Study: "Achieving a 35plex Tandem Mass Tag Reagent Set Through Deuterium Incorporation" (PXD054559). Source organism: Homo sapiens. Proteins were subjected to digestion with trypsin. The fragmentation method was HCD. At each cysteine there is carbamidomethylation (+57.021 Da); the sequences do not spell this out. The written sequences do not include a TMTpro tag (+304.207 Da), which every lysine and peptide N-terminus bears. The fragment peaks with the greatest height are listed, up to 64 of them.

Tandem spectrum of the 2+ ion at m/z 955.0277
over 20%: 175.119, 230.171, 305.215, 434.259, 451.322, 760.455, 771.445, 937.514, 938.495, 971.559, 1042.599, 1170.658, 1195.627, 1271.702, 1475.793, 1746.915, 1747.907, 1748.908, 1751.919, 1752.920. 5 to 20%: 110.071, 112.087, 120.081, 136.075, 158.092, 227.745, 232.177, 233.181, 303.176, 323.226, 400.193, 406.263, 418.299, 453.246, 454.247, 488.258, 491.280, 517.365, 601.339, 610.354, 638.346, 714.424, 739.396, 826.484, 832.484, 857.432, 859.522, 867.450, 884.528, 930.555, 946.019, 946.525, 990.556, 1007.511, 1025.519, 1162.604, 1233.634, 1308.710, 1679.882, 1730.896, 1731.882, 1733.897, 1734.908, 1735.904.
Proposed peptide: EGFTQASLGLLANQR
Certainty: 99%
Mods: only the fixed ones
Formula: C77[13C]7H138N22[15N]2O26
Monoisotopic mass: 1908.0390 Da
Share of listed intensity explained: 45%
Cleavages seen: 13 of 14
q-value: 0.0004
Observed mass: 1908.041 Da
Residues whose order the peaks leave open: A12-N13
Matched peaks:
  175.119 y1
  1475.793 y14
  434.259 b1
  1042.599 y10
  1271.702 y12
  305.215 cleaved tag
  1170.658 y11
  771.445 y7
  938.495 b6
  1195.627 b9
  971.559 y9
  638.346 b3
  1025.519 b7
  867.450 b5
  610.354 a3
  946.525 precursor-H2O 2+ isotope
  488.258 y4
  739.396 b4
  491.280 b2
  400.193 y3-NH3
  884.528 y8
  406.263 a1
  601.339 y5
  112.087 imm R-NH3
  120.081 imm F
  158.092 y1-NH3
  714.424 y6
  1308.710 b10
  946.019 precursor-H2O 2+
  1007.511 b7-H2O
  303.176 y2